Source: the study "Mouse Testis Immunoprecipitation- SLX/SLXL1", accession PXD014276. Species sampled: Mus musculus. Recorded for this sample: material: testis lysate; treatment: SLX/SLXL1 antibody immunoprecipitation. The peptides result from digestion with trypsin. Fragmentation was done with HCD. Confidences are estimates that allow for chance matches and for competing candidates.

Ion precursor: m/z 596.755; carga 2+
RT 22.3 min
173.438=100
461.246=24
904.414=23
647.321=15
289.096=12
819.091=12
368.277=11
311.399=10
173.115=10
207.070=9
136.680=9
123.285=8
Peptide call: C[+57.0215]QQEADATNR
Estimated confidence: highly likely
Molecular formula: C44H73N17O20S; Calculated monoisotopic mass: 1191.4938 Da; Matched intensity: 31%; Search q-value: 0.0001; Protein: Dynein axonemal heavy chain 17 (Dnah17, Q69Z23); Location: 3294-3303; Protein's organism: Mus musculus
Ions assigned: 461.25 (y4+) | 647.32 (y6+ +AD) | 904.41 (y8+ +QE) | 289.10 (b2+ +C[+57.0215]Q)